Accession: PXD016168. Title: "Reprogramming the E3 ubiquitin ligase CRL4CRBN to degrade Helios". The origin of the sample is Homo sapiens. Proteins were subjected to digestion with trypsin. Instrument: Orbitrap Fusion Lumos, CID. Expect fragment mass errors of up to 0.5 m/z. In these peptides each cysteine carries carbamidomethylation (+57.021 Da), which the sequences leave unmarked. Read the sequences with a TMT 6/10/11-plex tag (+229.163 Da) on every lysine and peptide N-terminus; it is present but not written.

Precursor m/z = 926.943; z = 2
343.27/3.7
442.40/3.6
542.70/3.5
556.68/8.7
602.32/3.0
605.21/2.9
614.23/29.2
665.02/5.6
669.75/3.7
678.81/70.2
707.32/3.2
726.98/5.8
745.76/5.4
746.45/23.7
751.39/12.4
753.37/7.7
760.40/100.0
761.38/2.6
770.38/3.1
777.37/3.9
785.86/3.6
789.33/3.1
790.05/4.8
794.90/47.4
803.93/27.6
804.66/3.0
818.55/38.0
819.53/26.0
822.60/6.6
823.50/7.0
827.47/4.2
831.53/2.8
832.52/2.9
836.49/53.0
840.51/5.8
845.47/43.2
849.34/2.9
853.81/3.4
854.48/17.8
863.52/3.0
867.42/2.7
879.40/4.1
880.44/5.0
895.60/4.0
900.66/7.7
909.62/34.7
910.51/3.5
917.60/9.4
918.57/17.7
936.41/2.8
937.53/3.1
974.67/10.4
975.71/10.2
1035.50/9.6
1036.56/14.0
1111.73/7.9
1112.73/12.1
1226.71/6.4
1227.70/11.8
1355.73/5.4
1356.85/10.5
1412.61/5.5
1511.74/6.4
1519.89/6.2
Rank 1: IVSSSDVGHDEYSTQ (prob. 99%)
Mods: only the fixed ones; Elemental formula: C75[13C]4H122N19[15N]O31; Share of listed intensity explained: 29%; Protein match: Spectrin beta chain, non-erythrocytic 1 (SPTBN1, Q01082); Species: Homo sapiens; Order not shown by the fragments: S3-D6, Y12-Q15
Ion assignments:
- b1, 343.27
- b2, 442.40
- b9++, 556.68
- b10++, 614.23
- b11++, 678.81
- b6, 818.55
- b6 isotope, 819.53
- y7, 879.40
- b7, 917.60
- y8, 936.41
- b8, 974.67
- y9, 1035.50
- b9, 1111.73
- b10, 1226.71
- b11, 1355.73